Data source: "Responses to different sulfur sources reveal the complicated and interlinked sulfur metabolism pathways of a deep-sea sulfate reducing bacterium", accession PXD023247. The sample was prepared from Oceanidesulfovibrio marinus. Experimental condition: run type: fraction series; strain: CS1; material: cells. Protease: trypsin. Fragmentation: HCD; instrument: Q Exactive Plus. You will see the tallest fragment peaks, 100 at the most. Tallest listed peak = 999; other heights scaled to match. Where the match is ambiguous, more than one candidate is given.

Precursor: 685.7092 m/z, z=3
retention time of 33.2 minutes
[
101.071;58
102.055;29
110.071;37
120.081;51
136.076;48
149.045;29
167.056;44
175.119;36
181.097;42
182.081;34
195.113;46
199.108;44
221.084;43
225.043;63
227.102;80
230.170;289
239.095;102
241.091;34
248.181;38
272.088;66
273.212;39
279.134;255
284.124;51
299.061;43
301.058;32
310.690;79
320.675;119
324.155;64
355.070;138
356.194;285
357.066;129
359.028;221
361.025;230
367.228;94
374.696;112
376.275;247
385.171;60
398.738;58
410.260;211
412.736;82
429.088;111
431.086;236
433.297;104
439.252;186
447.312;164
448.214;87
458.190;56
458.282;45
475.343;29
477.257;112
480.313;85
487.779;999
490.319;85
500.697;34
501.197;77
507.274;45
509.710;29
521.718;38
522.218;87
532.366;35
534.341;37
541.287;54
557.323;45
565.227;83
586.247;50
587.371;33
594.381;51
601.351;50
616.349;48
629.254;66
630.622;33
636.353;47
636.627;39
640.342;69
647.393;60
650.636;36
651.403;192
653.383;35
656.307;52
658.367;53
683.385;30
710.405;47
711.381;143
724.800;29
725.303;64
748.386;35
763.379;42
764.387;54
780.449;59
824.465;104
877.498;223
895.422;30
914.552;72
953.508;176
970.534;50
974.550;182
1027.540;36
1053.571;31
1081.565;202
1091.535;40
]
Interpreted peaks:
m/z 487.78: y7^2
m/z 230.17: cleaved tag
m/z 356.19: b4^2
m/z 376.28: y1
m/z 877.50: y6
m/z 1081.57: b7
m/z 651.40: y4
m/z 439.25: y6^2
m/z 974.55: y7
m/z 953.51: b6
m/z 447.31: y2
m/z 711.38: b4
m/z 320.68: b3^2
m/z 477.26: b6^2
m/z 824.47: b5
m/z 367.23: b1
m/z 480.31: b2
m/z 412.74: b5^2
m/z 227.10: internal-PE
m/z 640.34: b3
m/z 324.16: internal-PPE
m/z 780.45: y5
m/z 101.07: immonium Q
m/z 541.29: b7^2
m/z 594.38: y3
m/z 120.08: immonium F
m/z 284.12: internal-PEG
m/z 195.11: internal-PP
m/z 199.11: internal-PE-28
m/z 110.07: immonium H
m/z 1053.57: a7
m/z 683.39: a4
m/z 102.06: immonium E
Likeliest peptide: (tmt)-HIC(cam)ALEQPPEGFAK(tmt) (confidence 99%)
Mods: a TMT 6/10/11-plex tag on the N-terminus, carbamidomethylation on C3 and a TMT 6/10/11-plex tag on K14; Monoisotopic mass: 2054.1025 Da; Matched intensity: 50%; Backbone bonds with an ion: 13 of 13; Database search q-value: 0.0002; Source protein: Formamidopyrimidine-DNA glycosylase (mutM, A0ABX6NKI1); Residues: 30-43; Residues whose order the peaks leave open: none